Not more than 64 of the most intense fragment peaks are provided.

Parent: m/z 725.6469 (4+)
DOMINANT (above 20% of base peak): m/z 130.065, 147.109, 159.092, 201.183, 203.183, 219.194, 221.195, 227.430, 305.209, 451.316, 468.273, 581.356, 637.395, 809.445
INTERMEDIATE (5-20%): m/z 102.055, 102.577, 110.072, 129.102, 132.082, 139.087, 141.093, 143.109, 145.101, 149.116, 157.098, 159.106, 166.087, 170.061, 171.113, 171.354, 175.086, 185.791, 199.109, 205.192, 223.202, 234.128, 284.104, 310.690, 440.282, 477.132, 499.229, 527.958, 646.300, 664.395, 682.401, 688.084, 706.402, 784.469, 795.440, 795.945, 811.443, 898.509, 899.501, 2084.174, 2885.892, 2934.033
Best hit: (itraq8)-YLTETSGK(itraq8)EPTWNFWK(itraq8) [high]
Mods: an iTRAQ 8-plex tag on the N-terminus, an iTRAQ 8-plex tag on K8 and an iTRAQ 8-plex tag on K16; Formula: C115[13C]21H203N30[15N]3O36; Precursor mass error: -3.4 ppm; From protein: Glutathione peroxidase (GPX7, A0A452G0M7); Protein positions: 130-145; Residues whose order the peaks leave open: T5-E9, P10-W12
Marked peaks:
451.316  y1
637.395  y2
784.469  y3
898.509  y4
468.273  b1
581.356  b2
682.401  b3
811.443  b4
809.445  b9^2
310.690  y2-17^2
664.395  b3-18
899.501  b11-18^2
440.282  a1
499.229  int. PTWN
706.402  int. SGK(itraq8)E
102.055  imm(E)
159.092  imm(W)
305.209  tag ion

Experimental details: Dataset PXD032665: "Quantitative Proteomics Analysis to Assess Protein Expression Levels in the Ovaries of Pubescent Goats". The sample was obtained from Capra hircus. The sample: strain: Anhui white goat; material: ovary; itraq mix: prepubertal and pubertal ovaries. The peptides come from proteins digested with trypsin. Acquisition was done on Q Exactive HF.